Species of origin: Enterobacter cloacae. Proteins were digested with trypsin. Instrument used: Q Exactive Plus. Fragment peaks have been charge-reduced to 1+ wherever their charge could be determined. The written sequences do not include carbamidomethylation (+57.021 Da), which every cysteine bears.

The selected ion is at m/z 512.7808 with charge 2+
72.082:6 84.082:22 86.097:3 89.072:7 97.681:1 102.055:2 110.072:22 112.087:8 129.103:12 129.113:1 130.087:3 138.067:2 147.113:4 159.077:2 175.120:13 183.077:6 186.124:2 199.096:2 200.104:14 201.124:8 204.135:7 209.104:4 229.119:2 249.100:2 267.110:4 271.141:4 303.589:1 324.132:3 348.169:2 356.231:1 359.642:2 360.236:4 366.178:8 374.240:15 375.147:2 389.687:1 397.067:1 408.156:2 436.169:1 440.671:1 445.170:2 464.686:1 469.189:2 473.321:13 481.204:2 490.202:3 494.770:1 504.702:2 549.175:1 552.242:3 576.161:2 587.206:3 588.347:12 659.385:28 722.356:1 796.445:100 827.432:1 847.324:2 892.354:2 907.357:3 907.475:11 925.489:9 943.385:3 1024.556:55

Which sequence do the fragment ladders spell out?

Precursor record: m/z 512.7808 | charge 2+ | neutral mass 1023.547 Da.

y series, reading in from the C-terminus, initial value water plus a proton (19.018):
y1 175.120: +156.102 = R
y3 360.236: +185.116 = a gap consistent with G + K
y4 473.321: +113.085 = L/I
y5 588.347: +115.026 = D
y6 659.385: +71.038 = A
y7 796.445: +137.060 = H
y8 925.489: +129.044 = E
What is left from the last y ion to MH+: 99.07 = V

b ladder as read from the N-terminus, with a proton (1.007) as the base:
b2 229.119: +228.112 = a gap consistent with D + L/I, or E + V, or M + P
b3 366.178: +137.059 = H
b? 552.242: +186.064 = a gap consistent with W, or A + D, or E + G

Sequence with mass gaps: VEHADL[185.116 Da]R. Read L as L or I.

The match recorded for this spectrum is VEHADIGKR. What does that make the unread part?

GK weighs 185.116, for the gap of 185.116.
The whole peptide comes to 1023.546 Da, against 1023.547 measured.

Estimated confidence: near certain, 99%
Peak identities: y1+ at 175.120, y3+ at 360.236, y4+ at 473.321, y5+ at 588.347, y6+ at 659.385, y7+ at 796.445, y8+ at 925.489, b2+ at 229.119, b3+ at 366.178, b5+ at 552.242, y8-H2O+ at 907.475, b3-H2O+ at 348.169, a2+ at 201.124, parent+ at 1024.556, int GK at 186.124, int HA at 209.104, int EH-H2O at 249.100, int EH at 267.110, int HAD at 324.132, imm. V at 72.082, imm. K-NH3 at 84.082, imm. L/I at 86.097, imm. E at 102.055, imm. H at 110.072, imm. R-NH3 at 112.087, imm. R at 129.113